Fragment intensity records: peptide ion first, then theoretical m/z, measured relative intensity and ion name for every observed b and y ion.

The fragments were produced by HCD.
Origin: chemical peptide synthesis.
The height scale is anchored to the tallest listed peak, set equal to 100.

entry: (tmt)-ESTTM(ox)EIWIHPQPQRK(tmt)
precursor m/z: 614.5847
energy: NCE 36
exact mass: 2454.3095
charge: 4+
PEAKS
328.205=1.0 <y6+++>|330.721=2.0 <y3++>|359.213=5.0 <b1>|373.891=9.0 <y7+++>|376.276=26.0 <y1>|
443.277=2.0 <y5++>|446.245=3.0 <b2>|473.612=4.0 <y9+++>|491.803=100.0 <y6++>|511.307=3.0 <y10+++>|
547.292=10.0 <b3>|560.333=68.0 <y7++>|603.333=3.0 <y12+++>|616.875=43.0 <y8++>|648.340=24.0 <b4>|
709.915=76.0 <y9++>|757.488=7.0 <y4>|766.457=16.0 <y10++>|785.892=2.0 <b11++>|795.376=13.0 <b5>|
830.978=7.0 <y11++>|924.418=34.0 <b6>|982.600=28.0 <y6>|1037.502=17.0 <b7>|1119.658=3.0 <y7>|
1223.582=5.0 <b8>|1336.666=2.0 <b9>

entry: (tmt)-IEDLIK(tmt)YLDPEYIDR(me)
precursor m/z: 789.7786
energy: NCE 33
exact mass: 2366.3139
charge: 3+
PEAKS
189.135=17.0 <y1>|343.254=3.0 <b1>|472.297=2.0 <b2>|580.309=3.0 <y4>|585.879=7.0 <b6++>|
587.324=9.0 <b3>|667.410=6.0 <b7++>|700.408=2.0 <b4>|723.952=7.0 <b8++>|777.922=3.0 <y10++>|
781.466=100.0 <b9++>|806.404=48.0 <y6>|813.492=2.0 <b5>|834.464=1.0 <y11++>|891.006=9.0 <y12++>|
894.513=5.0 <b11++>|921.431=2.0 <y7>|948.519=1.0 <y13++>|976.045=2.0 <b12++>|1013.041=3.0 <y14++>|
1032.587=1.0 <b13++>|1034.515=1.0 <y8>|1090.101=8.0 <b14++>

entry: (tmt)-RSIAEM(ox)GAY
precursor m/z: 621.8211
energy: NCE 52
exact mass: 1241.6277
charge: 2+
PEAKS
182.081=100.0 <y1>|253.118=10.0 <y2>|310.140=2.0 <y3>|329.216=33.0 <b4++>|386.271=31.0 <b1>|
393.737=70.0 <b5++>|467.255=1.0 <b6++>|473.303=26.0 <b2>|586.387=26.0 <b3>|657.424=32.0 <b4>|
786.467=28.0 <b5>

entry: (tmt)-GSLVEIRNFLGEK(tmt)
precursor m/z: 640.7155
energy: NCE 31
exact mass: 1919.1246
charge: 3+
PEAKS
376.276=7.7 <y1>|492.806=7.7 <b7++>|562.340=15.4 <y3>|603.364=100.0 <y8++>|715.419=30.8 <b5>

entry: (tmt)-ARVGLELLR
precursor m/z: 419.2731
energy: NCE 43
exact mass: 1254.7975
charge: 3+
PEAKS
175.119=100.0 <y1>|229.158=23.0 <b2++>|288.203=18.0 <y2>|301.207=18.0 <b1>|307.203=8.0 <b4++>|
363.745=15.0 <b5++>|401.287=32.0 <y3>|428.266=88.0 <b6++>|478.306=2.0 <y8++>|484.808=7.0 <b7++>|
530.330=29.0 <y4>|541.350=4.0 <b8++>|613.398=1.0 <b4>|643.414=7.0 <y5>|700.435=25.0 <y6>|
799.504=9.0 <y7>|855.525=8.0 <b6>

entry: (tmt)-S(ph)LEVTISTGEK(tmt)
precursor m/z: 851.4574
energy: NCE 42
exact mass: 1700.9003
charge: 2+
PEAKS
376.276=100.0 <y1>|397.169=30.0 <b1>|505.318=20.0 <y2>|562.340=50.0 <y3>|639.295=16.0 <b3>|
663.387=41.0 <y4>|738.364=6.0 <b4>|750.419=72.0 <y5>|863.504=25.0 <y6>|964.551=36.0 <y7>|
1063.620=10.0 <y8>|1192.662=4.0 <y9>

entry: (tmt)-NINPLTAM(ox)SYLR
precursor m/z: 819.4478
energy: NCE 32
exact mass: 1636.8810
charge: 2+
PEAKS
175.119=43.0 <y1>|288.203=8.0 <y2>|344.213=79.0 <b1>|451.266=9.0 <y3>|457.297=62.0 <b2>|
534.281=2.0 <y9++>|538.298=12.0 <y4>|571.340=100.0 <b3>|668.393=5.0 <b4>|685.334=2.0 <y5>|
756.371=3.0 <y6>|781.477=22.0 <b5>|857.419=4.0 <y7>|882.525=20.0 <b6>|953.562=15.0 <b7>|
970.503=2.0 <y8>|1067.555=27.0 <y9>|1100.597=6.0 <b8>|1181.598=22.0 <y10>|1187.629=3.0 <b9>|
1294.682=9.0 <y11>|1350.693=4.0 <b10>|1463.777=7.0 <b11>

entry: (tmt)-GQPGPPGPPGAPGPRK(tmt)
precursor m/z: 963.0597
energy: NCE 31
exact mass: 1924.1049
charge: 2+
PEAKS
287.192=11.0 <b1>|376.276=10.0 <y1>|415.250=92.0 <b2>|569.324=20.0 <b4>|630.375=3.0 <y11++>|
666.377=6.0 <b5>|678.901=23.0 <y12++>|707.412=5.0 <y13++>|755.938=100.0 <y14++>|775.425=5.0 <b15++>|
783.504=19.0 <y5>|819.968=9.0 <y15++>|820.451=15.0 <b7>|1008.615=5.0 <y8>|1105.668=19.0 <y9>|
1142.616=16.0 <b11>|1162.689=7.0 <y10>|1259.742=16.0 <y11>|1356.795=20.0 <y12>|1413.816=6.0 <y13>|
1510.869=59.0 <y14>

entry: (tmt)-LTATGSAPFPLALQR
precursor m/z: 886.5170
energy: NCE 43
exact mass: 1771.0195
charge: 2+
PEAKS
175.119=80.0 <y1>|303.178=16.0 <y2>|343.254=100.0 <b1>|416.262=11.0 <y3>|444.302=65.0 <b2>|
487.299=10.0 <y4>|515.339=37.0 <b3>|600.383=4.0 <y5>|616.387=19.0 <b4>|673.408=23.0 <b5>|
697.436=20.0 <y6>|760.440=42.0 <b6>|831.477=49.0 <b7>|844.504=3.0 <y7>|928.530=4.0 <b8>|
941.557=21.0 <y8>|1012.594=7.0 <y9>|1075.599=14.0 <b9>|1099.626=4.0 <y10>|1156.647=10.0 <y11>|
1257.695=8.0 <y12>|1328.732=7.0 <y13>|1429.780=8.0 <y14>|1597.915=1.0 <b14>

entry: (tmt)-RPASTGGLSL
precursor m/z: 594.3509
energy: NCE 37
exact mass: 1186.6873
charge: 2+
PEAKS
132.102=35.0 <y1>|219.134=97.0 <y2>|332.218=2.0 <y3>|371.724=4.0 <b5++>|386.271=23.0 <b1>|
400.235=11.0 <b6++>|428.746=91.0 <b7++>|485.288=100.0 <b8++>|528.804=89.0 <b9++>|641.393=2.0 <b4>|
742.441=3.0 <b5>|799.462=7.0 <b6>|802.430=5.0 <y9>|856.484=57.0 <b7>|969.568=30.0 <b8>|
1056.600=8.0 <b9>

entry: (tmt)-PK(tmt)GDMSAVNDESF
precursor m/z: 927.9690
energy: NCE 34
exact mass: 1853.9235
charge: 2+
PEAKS
166.086=10.0 <y1>|253.118=13.0 <y2>|382.161=1.0 <y3>|537.805=28.0 <b6++>|573.323=69.0 <b7++>|
622.857=41.0 <b8++>|679.879=28.0 <b9++>|684.481=4.0 <b2>|737.392=100.0 <b10++>|801.914=42.0 <b11++>|
845.430=15.0 <b12++>|856.529=12.0 <b4>|987.570=3.0 <b5>|1074.602=5.0 <b6>|1145.639=12.0 <b7>|
1244.707=8.0 <b8>|1358.750=3.0 <b9>|1473.777=3.0 <b10>